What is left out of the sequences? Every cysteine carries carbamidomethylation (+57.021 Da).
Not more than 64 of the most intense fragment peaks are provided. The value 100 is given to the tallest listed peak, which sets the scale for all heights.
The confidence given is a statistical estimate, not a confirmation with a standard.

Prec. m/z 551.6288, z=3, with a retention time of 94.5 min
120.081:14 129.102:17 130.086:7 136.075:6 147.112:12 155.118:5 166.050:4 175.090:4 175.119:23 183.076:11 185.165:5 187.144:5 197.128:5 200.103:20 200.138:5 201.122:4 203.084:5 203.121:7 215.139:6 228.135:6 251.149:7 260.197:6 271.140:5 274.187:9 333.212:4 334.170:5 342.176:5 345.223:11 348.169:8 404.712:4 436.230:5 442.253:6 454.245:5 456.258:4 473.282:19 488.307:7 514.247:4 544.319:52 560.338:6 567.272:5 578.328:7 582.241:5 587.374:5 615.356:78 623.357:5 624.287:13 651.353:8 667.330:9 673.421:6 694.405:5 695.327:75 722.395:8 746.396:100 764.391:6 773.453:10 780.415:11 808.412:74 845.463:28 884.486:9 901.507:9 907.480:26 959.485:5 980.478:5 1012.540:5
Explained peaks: 175.09 [int(AM-CO)], 175.12 [y(1)], 200.10 [int(AQ)], 203.08 [int(AM)], 251.15 [b(2)], 271.14 [int(AAQ)], 274.19 [y(2)], 342.18 [int(AAQA)], 345.22 [y(3)], 348.17 [b(8)++], 404.71 [b(9)++], 436.23 [b(5)], 454.25 [b(10)++], 456.26 [y(4)-NH3], 473.28 [y(4)], 544.32 [y(5)], 567.27 [b(6)], 615.36 [y(6)], 624.29 [b(7)], 667.33 [a(8)], 695.33 [b(8)], 746.40 [y(7)], 780.42 [a(9)], 808.41 [b(9)], 845.46 [y(8)], 907.48 [b(10)]
Shortlist:
1) LHGGAMGALVMAAQAVR - high
Modified residues: none | Theoretical neutral mass: 1651.8651 Da | Precursor error: -0.3 ppm | Intensity explained: 71% | Backbone bonds with an ion: 13 of 16 | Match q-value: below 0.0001 | Source protein: Probable NAD alcohol dehydrogenase (BATR1942_01965, A0ABN3Z5W8) | Location: 273-289 | Taxon: Bacillus atrophaeus | Residues whose order the peaks leave open: L1-H2, G3-A5
Further peaks fit a co-eluting peptide: FRTFVAEELNLSVK, charge 3, m/z 551.64; its peaks: 147.11 [y(1)], 333.21 [y(3)], 560.34 [y(5)], 673.42 [y(6)], 722.40 [b(6)], 980.48 [b(8)]

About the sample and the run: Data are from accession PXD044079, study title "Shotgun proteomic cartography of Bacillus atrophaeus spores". The biological material was derived from Bacillus atrophaeus ATCC 9372. The sample: strain: ATCC 9372; material: spores; extract: SDS-PAGE single band, trypsin digest. Proteins were digested with trypsin. The instrument in this experiment was Q Exactive HF.